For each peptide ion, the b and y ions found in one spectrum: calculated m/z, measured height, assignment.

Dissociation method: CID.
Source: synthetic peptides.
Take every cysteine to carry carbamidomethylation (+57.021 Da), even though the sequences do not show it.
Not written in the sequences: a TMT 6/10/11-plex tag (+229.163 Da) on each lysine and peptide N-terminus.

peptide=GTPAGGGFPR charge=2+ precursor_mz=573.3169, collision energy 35
758.3944 : 100 y8
874.4620 : 82 b8
388.2393 : 41 b2
727.3936 : 37 b7
287.1917 : 17 b1
859.4421 : 13 y9
556.3292 : 11 b4
272.1717 : 9 y2
590.3045 : 9 y6
670.3721 : 7 b6
971.5148 : 7 b9
613.3507 : 5 b5
661.3416 : 5 y7
175.1190 : 4 y1
476.2616 : 3 y4
533.2831 : 3 y5
419.2401 : 2 y3
379.7008 : 1 y8 2+

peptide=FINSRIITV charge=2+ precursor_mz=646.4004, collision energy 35
424.2530 : 100 b5 2+
587.8609 : 100 b8 2+
537.3371 : 90 b7 2+
915.5622 : 85 y8
802.4781 : 51 y7
480.7950 : 50 b6 2+
377.2386 : 48 b1
604.3656 : 37 b3
490.3227 : 34 b2
1073.6669 : 17 b7
688.4352 : 14 y6
458.2847 : 13 y8 2+
219.1339 : 12 y2
691.3976 : 10 b4
601.4032 : 9 y5
847.4988 : 6 b5
960.5828 : 5 b6
401.7427 : 3 y7 2+
301.2052 : 2 y5 2+
332.2180 : 2 y3
1174.7146 : 2 b8

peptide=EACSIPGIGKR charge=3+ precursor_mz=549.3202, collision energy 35
428.7820 : 100 y6 2+
644.3738 : 84 y10 2+
677.3126 : 77 b4
736.4208 : 68 b10 2+
790.3967 : 61 b5
856.5566 : 61 y6
359.2128 : 25 b1
528.8400 : 25 y8 2+
608.8553 : 25 y9 2+
430.2499 : 23 b2
590.2806 : 18 b3
485.3240 : 14 y7 2+
759.5038 : 14 y5
175.1190 : 11 y1
589.3983 : 9 y3
351.7448 : 7 y4 2+
944.4709 : 7 b7
702.4824 : 5 y4
380.2556 : 2 y5 2+
532.3768 : 2 y2
969.6407 : 2 y7
1056.6727 : 2 y8
1057.5549 : 2 b8

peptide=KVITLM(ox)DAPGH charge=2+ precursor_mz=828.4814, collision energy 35
1346.8118 : 100 b8
673.9095 : 85 b8 2+
638.3910 : 65 b7 2+
1275.7747 : 58 b7
750.9467 : 50 b10 2+
310.1510 : 42 y3
381.1881 : 29 y4
799.5806 : 19 b3
722.4359 : 15 b9 2+
1013.7123 : 15 b5
587.4281 : 13 b1
1500.8860 : 13 b10
686.4965 : 10 b2
643.2504 : 8 y6
857.3822 : 8 y8
1069.5347 : 8 y10
1160.7477 : 8 b6
496.2150 : 6 y5
507.3598 : 6 b5 2+
756.3345 : 6 y7
900.6282 : 6 b4
580.8775 : 4 b6 2+
970.4662 : 4 y9

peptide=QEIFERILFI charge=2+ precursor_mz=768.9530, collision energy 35
703.4057 : 100 b9 2+
629.8715 : 95 b8 2+
516.7874 : 46 b6 2+
487.2714 : 43 b2
1050.6346 : 38 y8
573.3295 : 31 b7 2+
661.4396 : 31 y5
876.4664 : 31 b5
1179.6772 : 29 y9
600.3555 : 28 b3
937.5505 : 28 y7
747.4238 : 26 b4
358.2288 : 17 b1
1258.7357 : 9 b8
279.1703 : 6 y2
790.4822 : 6 y6
1145.6516 : 4 b7
1032.5675 : 3 b6
590.3422 : 2 y9 2+
1405.8041 : 2 b9
469.2789 : 1 y7 2+
505.3384 : 1 y4

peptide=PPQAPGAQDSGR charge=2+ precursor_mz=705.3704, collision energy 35
1091.5682 : 100 b9
623.3714 : 78 b4
319.1725 : 65 y3
562.2579 : 61 y5
787.3693 : 52 y8
1083.5178 : 48 y11
552.3343 : 26 b3
848.4828 : 13 b7
858.4064 : 13 y9
976.5413 : 13 b8
690.3165 : 9 y7
1235.6218 : 9 b11
777.4457 : 4 b6
986.4650 : 4 y10

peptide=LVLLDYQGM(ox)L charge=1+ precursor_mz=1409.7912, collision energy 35
783.5178 : 100 b5
1074.6396 : 74 b7
1278.6965 : 44 b9
946.5811 : 37 b6
1131.6611 : 32 b8
668.4908 : 24 b4
555.4067 : 18 b3
442.3227 : 10 b2
968.4758 : 4 y8
1067.5442 : 3 y9
855.3917 : 2 y7
464.2173 : 1 y4
627.2807 : 1 y5
742.3076 : 1 y6

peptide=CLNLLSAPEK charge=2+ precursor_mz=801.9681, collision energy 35
602.3711 : 100 y3
760.4402 : 68 y5
730.4119 : 56 b4
843.4960 : 56 b5
873.5243 : 43 y6
617.3278 : 41 b3
673.4082 : 40 y4
930.5280 : 40 b6
376.2757 : 38 y1
1001.5651 : 37 b7
1100.6512 : 21 y8
390.2009 : 20 b1
986.6083 : 16 y7
1213.7354 : 13 y9
1227.6605 : 12 b9
503.2849 : 11 b2
505.3183 : 3 y2
1098.6179 : 1 b8

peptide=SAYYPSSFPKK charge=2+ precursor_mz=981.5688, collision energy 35
1248.7716 : 100 y7
714.3660 : 57 b4
551.3027 : 43 b3
830.5864 : 42 y3
1411.8350 : 21 y8
624.8895 : 15 y7 2+
388.2393 : 12 b2
1132.5513 : 12 b8
706.4211 : 8 y8 2+
793.9346 : 8 b10 2+
1574.8983 : 8 y9
317.2022 : 6 b1
376.2757 : 6 y1
787.9528 : 6 y9 2+
1064.6869 : 6 y5
1151.7189 : 6 y6
823.4713 : 5 y10 2+
898.4508 : 4 b6
1586.8619 : 4 b10
733.5336 : 3 y2
1645.9354 : 3 y10
532.8470 : 2 y5 2+
811.4188 : 2 b5
985.4828 : 2 b7

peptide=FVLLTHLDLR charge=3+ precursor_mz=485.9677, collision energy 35
584.8500 : 100 b8 2+
288.2030 : 68 y2
516.3140 : 29 y4
589.3911 : 29 b3
327.1901 : 24 y5 2+
653.3729 : 23 y5
702.4752 : 23 b4
470.7945 : 18 b6 2+
803.5228 : 18 b5
377.7140 : 16 y6 2+
754.4206 : 16 y6
403.2299 : 15 y3
476.3070 : 11 b2
527.3365 : 9 b7 2+
434.2560 : 5 y7 2+
175.1190 : 4 y1
641.3920 : 3 b9 2+
867.5047 : 2 y7
377.2386 : 1 b1

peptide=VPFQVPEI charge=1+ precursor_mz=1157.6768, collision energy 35
800.4868 : 100 b5
701.4184 : 49 b4
829.4454 : 23 y7
1026.5822 : 16 b7
573.3598 : 4 b3
329.2386 : 3 b1
358.1973 : 1 y3
457.2657 : 1 y4

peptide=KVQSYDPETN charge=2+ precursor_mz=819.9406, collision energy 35
590.3423 : 100 b6 2+
1179.6774 : 24 b6
703.3900 : 16 b8 2+
460.2038 : 8 y4
753.9139 : 7 b9 2+
532.8289 : 3 b5 2+
587.4281 : 3 b1
1064.6505 : 3 b5
638.8687 : 2 b7 2+
686.4965 : 2 b2
575.2308 : 1 y5
901.5871 : 1 b4

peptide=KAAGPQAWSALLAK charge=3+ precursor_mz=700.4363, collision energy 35
770.4560 : 100 b11 2+
826.9980 : 64 b12 2+
678.3954 : 51 b9 2+
560.3969 : 48 y3
634.8794 : 48 b8 2+
447.3128 : 44 y2
713.9140 : 39 b10 2+
541.8398 : 38 b7 2+
673.4810 : 36 y4
376.2757 : 35 y1
862.5166 : 35 b13 2+
831.5501 : 27 y6
506.3212 : 24 b6 2+
744.5181 : 21 y5
685.9033 : 18 y11 2+
657.3926 : 16 y10 2+
756.9404 : 12 y13 2+
587.4281 : 11 b1
658.4652 : 10 b2
1017.6295 : 9 y7
393.7655 : 5 b4 2+
729.5023 : 5 b3
786.5238 : 5 b4
1082.6722 : 5 b7
1088.6665 : 4 y8
365.2548 : 2 b3 2+
442.2919 : 2 b5 2+
608.8662 : 2 y9 2+
1011.6351 : 2 b6
294.2177 : 1 b1 2+
329.7362 : 1 b2 2+
544.8369 : 1 y8 2+
721.4219 : 1 y12 2+

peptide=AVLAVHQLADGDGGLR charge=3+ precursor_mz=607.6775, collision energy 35
683.4653 : 100 b5
474.7950 : 99 b7 2+
760.3584 : 73 y8
531.3371 : 70 b8 2+
873.4424 : 63 y9
710.3933 : 54 b12 2+
402.2459 : 53 y4
574.2944 : 48 y6
584.3969 : 43 b4
410.7657 : 42 b6 2+
569.7836 : 37 y11 2+
624.3691 : 35 b10 2+
689.3213 : 35 y7
760.9126 : 28 y15 2+
566.8557 : 23 b9 2+
1001.5010 : 23 y10
820.5242 : 19 b6
517.2729 : 16 y5
711.3784 : 11 y14 2+
513.3598 : 10 b3
767.4148 : 8 b14 2+
823.9568 : 6 b15 2+
400.2757 : 5 b2
652.8798 : 5 b11 2+
501.2542 : 3 y10 2+
738.9041 : 3 b13 2+
301.2073 : 2 b1
345.2245 : 2 y3
1138.5599 : 2 y11
619.3178 : 1 y12 2+